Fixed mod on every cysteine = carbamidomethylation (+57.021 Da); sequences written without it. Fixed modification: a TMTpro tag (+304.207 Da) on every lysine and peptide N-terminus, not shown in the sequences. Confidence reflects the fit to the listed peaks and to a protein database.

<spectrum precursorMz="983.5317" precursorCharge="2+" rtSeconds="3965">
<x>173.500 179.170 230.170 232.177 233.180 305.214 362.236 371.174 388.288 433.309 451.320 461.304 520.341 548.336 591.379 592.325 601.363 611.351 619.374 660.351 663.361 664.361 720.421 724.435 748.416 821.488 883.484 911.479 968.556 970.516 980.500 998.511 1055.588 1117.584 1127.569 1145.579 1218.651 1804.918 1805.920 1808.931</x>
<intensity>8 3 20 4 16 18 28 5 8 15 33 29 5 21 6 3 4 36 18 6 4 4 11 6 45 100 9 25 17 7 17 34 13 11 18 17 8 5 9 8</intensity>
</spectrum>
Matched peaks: cleaved tag 305.214, b(1) 362.236, int PLC 371.174, a(2) 433.309, y(1) 451.320, b(2) 461.304, a(3) 520.341, b(3) 548.336, a(4) 591.379, b(4)-H2O 601.363, y(2) 611.351, b(4) 619.374, a(5) 720.421, y(3) 724.435, b(5) 748.416, y(4) 821.488, a(6) 883.484, b(6) 911.479, y(5) 968.556, a(7) 970.516, b(7)-H2O 980.500, b(7) 998.511, y(6) 1055.588, a(8) 1117.584, b(8)-H2O 1127.569, b(8) 1145.579, y(7) 1218.651
Possible identities:
  GVSAEYSFPLCK (prob. 99%)
Chemical formula: C77[13C]14H142N16[15N]4O25S; Calculated monoisotopic mass: 1965.0527 Da; Matched intensity: 85%; Backbone bonds with an ion: 11 of 11; Source protein: Sorting and assembly machinery component 50 homolog (Samm50, Q6AXV4); Location: 210-221; Species: Rattus norvegicus; Neutral mass: 1965.049 Da

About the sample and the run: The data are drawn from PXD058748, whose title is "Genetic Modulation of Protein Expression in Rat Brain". The biological material was derived from Rattus norvegicus. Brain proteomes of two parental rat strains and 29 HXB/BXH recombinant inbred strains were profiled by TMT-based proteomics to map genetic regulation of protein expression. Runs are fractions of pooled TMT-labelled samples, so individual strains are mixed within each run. Experimental condition: material: whole brain. Proteins were subjected to digestion with trypsin. How were the spectra acquired? On Orbitrap Fusion, using HCD.